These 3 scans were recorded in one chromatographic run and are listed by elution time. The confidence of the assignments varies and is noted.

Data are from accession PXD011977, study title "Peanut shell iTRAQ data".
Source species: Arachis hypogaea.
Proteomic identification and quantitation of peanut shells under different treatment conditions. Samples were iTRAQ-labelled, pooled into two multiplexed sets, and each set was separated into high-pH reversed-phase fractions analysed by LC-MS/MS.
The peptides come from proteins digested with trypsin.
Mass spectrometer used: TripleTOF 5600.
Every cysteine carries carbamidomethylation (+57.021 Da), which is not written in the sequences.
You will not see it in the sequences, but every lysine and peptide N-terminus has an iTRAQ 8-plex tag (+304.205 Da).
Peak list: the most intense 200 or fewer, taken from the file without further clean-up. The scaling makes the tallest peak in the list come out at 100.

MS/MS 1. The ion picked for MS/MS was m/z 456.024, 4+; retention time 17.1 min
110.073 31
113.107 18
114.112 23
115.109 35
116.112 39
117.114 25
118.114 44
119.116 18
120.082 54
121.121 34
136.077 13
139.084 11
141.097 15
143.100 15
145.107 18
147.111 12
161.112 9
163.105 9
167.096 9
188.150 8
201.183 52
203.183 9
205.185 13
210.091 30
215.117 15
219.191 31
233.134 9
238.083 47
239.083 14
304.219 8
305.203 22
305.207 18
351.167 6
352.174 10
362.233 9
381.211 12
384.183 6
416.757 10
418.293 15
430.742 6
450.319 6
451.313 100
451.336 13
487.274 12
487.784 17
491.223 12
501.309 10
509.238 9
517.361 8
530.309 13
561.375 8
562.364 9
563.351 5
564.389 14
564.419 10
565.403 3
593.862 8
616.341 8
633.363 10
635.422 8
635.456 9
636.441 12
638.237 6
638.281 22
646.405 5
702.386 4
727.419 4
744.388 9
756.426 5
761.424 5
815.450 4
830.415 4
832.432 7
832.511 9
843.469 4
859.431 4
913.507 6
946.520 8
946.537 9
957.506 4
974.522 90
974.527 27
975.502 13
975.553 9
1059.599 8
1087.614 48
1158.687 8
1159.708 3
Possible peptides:
1. GRDQVNIVALK [0.85]
Annotated peaks: 451.31 y1, 564.39 y2, 362.23 b1, 633.36 b3, 761.42 b4, 381.21 b4²⁺, 430.74 b5²⁺, 974.53 b6, 1087.61 b7, 501.31 b2-NH3, 616.34 b3-NH3, 744.39 b4-NH3, 843.47 b5-NH3, 957.51 b6-NH3, 946.54 a6, 113.11 reporter, 114.11 reporter, 115.11 reporter, 116.11 reporter, 117.11 reporter, 118.11 reporter, 119.12 reporter, 121.12 reporter

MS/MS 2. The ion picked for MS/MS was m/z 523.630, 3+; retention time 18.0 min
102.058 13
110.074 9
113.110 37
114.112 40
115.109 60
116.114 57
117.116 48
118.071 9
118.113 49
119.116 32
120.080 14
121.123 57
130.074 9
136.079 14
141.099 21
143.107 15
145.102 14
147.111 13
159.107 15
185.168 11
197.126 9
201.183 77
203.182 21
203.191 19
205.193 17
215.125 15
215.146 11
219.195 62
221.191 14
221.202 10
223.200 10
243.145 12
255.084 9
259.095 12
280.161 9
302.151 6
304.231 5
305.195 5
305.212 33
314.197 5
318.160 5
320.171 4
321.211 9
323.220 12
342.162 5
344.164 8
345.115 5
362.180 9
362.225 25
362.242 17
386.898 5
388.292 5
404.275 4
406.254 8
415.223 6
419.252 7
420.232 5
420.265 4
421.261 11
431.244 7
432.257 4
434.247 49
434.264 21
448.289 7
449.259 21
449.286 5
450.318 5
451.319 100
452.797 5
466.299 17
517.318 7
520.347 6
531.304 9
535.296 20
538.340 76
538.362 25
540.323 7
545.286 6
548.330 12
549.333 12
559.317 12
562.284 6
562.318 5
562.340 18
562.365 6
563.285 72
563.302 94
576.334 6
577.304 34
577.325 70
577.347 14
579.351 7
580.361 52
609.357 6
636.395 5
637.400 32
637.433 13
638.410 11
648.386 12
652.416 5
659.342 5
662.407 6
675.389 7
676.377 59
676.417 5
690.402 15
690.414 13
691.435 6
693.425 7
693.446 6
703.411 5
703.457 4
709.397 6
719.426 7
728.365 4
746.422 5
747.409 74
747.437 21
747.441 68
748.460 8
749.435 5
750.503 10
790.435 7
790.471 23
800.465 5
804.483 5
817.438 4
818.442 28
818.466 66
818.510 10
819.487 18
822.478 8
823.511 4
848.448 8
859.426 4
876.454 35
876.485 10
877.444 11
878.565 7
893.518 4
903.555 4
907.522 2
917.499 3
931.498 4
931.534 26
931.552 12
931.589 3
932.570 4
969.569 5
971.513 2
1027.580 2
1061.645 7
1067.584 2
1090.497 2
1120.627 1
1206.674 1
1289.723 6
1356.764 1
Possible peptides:
1. EEIAEIEK [0.95]
Annotated peaks: 451.32 y1, 580.36 y2, 693.45 y3, 822.48 y4, 893.52 y5, 434.25 b1, 563.30 b2, 676.38 b3, 747.41 b4, 876.45 b5, 562.34 y2-H2O, 676.42 y3-NH3, 804.48 y4-H2O, 876.49 y5-NH3, 559.32 y7-H2O²⁺, 545.29 b2-H2O, 971.51 b6-H2O, 406.25 a1, 535.30 a2, 648.39 a3, 305.21 tag ion, 113.11 reporter, 114.11 reporter, 115.11 reporter, 116.11 reporter, 117.12 reporter, 118.11 reporter, 119.12 reporter

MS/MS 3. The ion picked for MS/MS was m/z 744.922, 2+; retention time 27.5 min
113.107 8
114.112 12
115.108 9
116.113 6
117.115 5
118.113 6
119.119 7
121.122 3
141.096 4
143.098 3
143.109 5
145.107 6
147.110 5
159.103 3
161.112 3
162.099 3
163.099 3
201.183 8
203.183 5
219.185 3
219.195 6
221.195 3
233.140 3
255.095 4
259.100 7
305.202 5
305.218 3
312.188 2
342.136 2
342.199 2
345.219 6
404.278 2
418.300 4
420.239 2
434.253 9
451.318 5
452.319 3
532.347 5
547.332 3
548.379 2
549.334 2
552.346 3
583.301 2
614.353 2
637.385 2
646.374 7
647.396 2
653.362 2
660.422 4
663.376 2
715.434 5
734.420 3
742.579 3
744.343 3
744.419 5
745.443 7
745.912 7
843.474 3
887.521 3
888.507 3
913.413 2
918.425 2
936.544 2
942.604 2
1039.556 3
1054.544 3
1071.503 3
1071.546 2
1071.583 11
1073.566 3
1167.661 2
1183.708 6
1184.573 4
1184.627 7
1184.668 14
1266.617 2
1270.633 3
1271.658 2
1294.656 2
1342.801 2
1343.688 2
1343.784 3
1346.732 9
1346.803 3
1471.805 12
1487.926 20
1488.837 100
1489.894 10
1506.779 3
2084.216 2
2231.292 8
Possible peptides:
1. LNNLQQELGR [0.35]
Annotated peaks: 345.22 y3, 843.47 y7, 1071.55 y9, 418.30 b1, 532.35 b2, 646.37 b3, 887.52 b5, 1054.54 y9-NH3, 1488.84 prec, 113.11 reporter, 114.11 reporter, 115.11 reporter, 116.11 reporter, 117.12 reporter, 118.11 reporter, 119.12 reporter, 121.12 reporter